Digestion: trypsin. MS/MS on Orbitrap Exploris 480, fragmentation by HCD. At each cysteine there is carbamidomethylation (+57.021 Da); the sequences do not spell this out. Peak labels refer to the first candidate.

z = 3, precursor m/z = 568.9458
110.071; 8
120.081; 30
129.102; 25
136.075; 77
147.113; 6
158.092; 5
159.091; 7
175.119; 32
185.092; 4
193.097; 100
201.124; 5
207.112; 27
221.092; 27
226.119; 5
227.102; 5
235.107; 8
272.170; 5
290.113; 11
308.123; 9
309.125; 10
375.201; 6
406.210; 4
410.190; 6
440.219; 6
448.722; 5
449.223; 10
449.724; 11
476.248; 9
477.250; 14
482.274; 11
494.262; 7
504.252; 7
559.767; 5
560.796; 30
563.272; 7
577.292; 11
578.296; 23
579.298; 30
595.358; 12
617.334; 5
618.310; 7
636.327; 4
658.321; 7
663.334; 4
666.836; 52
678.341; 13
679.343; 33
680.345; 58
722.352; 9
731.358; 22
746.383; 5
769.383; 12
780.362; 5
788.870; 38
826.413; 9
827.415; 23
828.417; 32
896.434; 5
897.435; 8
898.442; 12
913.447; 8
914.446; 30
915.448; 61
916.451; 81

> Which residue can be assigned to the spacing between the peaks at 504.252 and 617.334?
The observed gap, 113.082, agrees with the residue mass of leucine or isoleucine (L/I), 113.084.

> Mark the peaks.
y1	175.119
y5	504.252
y6	617.334
y7	746.383
y10^2+	560.796
y11^2+	618.310
y12^2+	666.836
y13^2+	731.358
y14^2+	788.870
y1-NH3	158.092
y12-NH3^2+	658.321
y13-H2O^2+	722.352
y14-NH3^2+	780.362
b2-H2O	226.119
b2-NH3	227.102
p-NH3^3+	563.272
imm(F)	120.081

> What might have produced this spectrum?
KDEPDAFRELGTGNR
Confidence in the match: very strong